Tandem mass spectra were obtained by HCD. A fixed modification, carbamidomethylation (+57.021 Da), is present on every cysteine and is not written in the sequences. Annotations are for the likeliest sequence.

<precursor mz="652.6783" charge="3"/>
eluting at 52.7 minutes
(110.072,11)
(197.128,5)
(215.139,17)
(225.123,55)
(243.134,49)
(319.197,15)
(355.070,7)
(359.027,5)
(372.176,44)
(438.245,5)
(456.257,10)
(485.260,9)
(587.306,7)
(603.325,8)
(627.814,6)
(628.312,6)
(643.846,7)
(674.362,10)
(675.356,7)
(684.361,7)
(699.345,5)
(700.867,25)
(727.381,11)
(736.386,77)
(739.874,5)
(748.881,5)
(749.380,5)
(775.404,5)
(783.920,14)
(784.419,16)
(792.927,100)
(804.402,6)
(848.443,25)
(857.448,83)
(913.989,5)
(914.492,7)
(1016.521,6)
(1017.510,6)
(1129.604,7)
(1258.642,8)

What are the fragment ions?
110.072 is immonium H; 215.139 is a2; 225.123 is b2-H2O; 243.134 is b2; 319.197 is y3; 372.176 is b3; 438.245 is y4-H2O; 456.257 is y4; 485.260 is b4; 587.306 is y10++; 603.325 is y5; 643.846 is y11++; 674.362 is y6; 700.867 is y12++; 727.381 is y13-H2O++; 736.386 is y13++; 783.920 is y14-H2O++; 784.419 is y14-NH3++; 792.927 is y14++; 848.443 is y15-H2O++; 857.448 is y15++; 913.989 is y16++; 914.492 is y16++ iso1

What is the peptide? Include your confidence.
- [+42.0106]-SIELANIRDEVAFHTAK, probability 99%

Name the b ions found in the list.
b2, b3 and b4.